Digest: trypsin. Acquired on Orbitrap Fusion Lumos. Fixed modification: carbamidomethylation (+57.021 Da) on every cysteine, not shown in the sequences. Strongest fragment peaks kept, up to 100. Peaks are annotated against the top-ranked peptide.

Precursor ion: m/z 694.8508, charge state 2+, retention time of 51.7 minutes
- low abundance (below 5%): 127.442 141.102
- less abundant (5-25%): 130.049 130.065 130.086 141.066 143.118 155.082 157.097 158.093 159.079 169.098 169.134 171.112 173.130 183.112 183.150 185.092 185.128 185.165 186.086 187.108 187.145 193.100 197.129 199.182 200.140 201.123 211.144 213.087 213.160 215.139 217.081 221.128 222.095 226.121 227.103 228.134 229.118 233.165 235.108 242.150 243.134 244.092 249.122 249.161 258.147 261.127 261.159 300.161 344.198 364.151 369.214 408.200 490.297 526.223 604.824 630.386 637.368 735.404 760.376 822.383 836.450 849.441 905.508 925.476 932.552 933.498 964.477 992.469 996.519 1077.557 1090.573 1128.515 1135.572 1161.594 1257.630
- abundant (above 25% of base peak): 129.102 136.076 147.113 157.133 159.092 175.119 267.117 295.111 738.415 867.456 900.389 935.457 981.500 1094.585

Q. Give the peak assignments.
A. imm Y = 136.08, y1-NH3 = 158.09, y1 = 175.12, a2 = 267.12, b2 = 295.11, y4 = 490.30, y5 = 637.37, y6 = 738.42, y7-H2O = 849.44, y7 = 867.46, y8-NH3 = 964.48, y8 = 981.50, y9-NH3 = 1077.56, y9 = 1094.59

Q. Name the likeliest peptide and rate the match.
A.
  MYLNETFTTLR (high)